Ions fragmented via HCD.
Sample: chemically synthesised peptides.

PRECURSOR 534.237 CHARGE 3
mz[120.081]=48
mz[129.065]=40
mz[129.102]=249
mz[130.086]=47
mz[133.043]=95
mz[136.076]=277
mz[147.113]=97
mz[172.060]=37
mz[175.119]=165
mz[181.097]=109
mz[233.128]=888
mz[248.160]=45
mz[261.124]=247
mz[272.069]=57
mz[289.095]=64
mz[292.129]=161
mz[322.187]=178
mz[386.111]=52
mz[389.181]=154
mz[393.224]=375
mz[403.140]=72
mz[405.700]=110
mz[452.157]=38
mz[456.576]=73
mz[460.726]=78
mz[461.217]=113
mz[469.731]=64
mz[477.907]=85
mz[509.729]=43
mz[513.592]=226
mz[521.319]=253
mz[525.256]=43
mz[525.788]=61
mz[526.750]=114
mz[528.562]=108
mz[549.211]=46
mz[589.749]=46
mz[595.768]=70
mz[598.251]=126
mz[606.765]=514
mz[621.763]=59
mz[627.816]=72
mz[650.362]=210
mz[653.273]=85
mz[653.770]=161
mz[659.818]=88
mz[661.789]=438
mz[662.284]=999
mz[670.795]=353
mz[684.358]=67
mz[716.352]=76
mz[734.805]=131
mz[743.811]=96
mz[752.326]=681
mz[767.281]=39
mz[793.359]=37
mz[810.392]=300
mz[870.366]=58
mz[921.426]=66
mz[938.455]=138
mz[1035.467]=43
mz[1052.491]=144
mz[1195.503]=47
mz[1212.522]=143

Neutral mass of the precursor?
Subtract 1.00728 from the m/z and multiply the result by 3: 1599.689 Da.

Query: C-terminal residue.
Arginine (R).

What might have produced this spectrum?
PYQC[+57.0215]NQC[+57.0215]EKAFR
Certainty: 0.99

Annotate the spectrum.
175.12 -> y1 | 322.19 -> y2 | 393.22 -> y3 | 521.32 -> y4 | 650.36 -> y5 | 810.39 -> y6 | 405.70 -> y6++ | 938.46 -> y7 | 469.73 -> y7++ | 1052.49 -> y8 | 526.75 -> y8++ | 1212.52 -> y9 | 606.77 -> y9++ | 670.80 -> y10++ | 752.33 -> y11++ | 261.12 -> b2 | 389.18 -> b3 | 549.21 -> b4 | 793.36 -> y6-NH3 | 921.43 -> y7-NH3 | 460.73 -> y7-H2O++ | 461.22 -> y7-NH3++ | 1035.47 -> y8-NH3 | 1195.50 -> y9-NH3 | 598.25 -> y9-NH3++ | 661.79 -> y10-H2O++ | 662.28 -> y10-NH3++ | 743.81 -> y11-NH3++ | 233.13 -> a2 | 528.56 -> prec-NH3+++ | 289.10 -> int QC[+57.0215] | 292.13 -> int YQ | 403.14 -> int QC[+57.0215]N | 452.16 -> int YQC[+57.0215] | 120.08 -> imm F | 133.04 -> imm C(cam) | 136.08 -> imm Y

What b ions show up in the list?
b2, b3 and b4.

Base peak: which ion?
The ion y10-NH3++ gives the peak at m/z 662.284; it corresponds to the last 10 residues (QCNQCEKAFR), charge 2+ after loss of ammonia.

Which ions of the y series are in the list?
y1, y2, y3, y4, y5, y6, y7, y8, y9, y10 and y11.

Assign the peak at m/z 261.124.
Peak at m/z 261.124, assigned b2: the first 2 residues (PY), charge 1+.